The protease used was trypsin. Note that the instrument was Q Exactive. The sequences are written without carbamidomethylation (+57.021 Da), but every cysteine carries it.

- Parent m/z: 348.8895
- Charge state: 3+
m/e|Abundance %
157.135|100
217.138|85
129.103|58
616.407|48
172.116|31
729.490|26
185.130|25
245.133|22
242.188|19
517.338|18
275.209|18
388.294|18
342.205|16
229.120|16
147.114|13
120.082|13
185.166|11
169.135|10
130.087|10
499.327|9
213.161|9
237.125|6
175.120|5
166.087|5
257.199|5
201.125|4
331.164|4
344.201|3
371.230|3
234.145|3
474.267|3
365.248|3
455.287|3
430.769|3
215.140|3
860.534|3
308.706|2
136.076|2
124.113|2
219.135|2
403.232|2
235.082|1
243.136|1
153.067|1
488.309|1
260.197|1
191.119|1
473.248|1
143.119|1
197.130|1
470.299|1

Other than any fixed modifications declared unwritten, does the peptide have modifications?
No, none to report.

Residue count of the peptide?
Its length is 9 residues.

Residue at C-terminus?
Lysine, written K.

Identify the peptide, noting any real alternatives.
AIMLVELKK (99%)

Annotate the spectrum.
129.103,y1-H2O
130.087,y1-NH3
147.114,y1
157.135,a2
185.130,b2
185.166,LV-CO internal
201.125,VE-CO internal
213.161,LV internal
215.140,EL-CO internal
217.138,IM-CO internal
229.120,VE internal
242.188,LK internal
243.136,EL internal
245.133,IM internal
257.199,y2-H2O
275.209,y2
308.706,y5 2+
342.205,LVE internal
344.201,MLV internal
365.248,y6 2+
371.230,ELK internal
388.294,y3
430.769,y7 2+
455.287,LVEL internal
470.299,VELK internal
473.248,MLVE internal
499.327,y4-H2O
517.338,y4
616.407,y5
729.490,y6
860.534,y7

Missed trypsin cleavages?
1, located after K8.

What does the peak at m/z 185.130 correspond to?
The peak at m/z 185.130 comes from b2, that is, the first 2 residues (AI), charge 1+.

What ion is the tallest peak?
m/z 157.135 is assigned as a2, that is, the first 2 residues (AI), charge 1+, minus CO.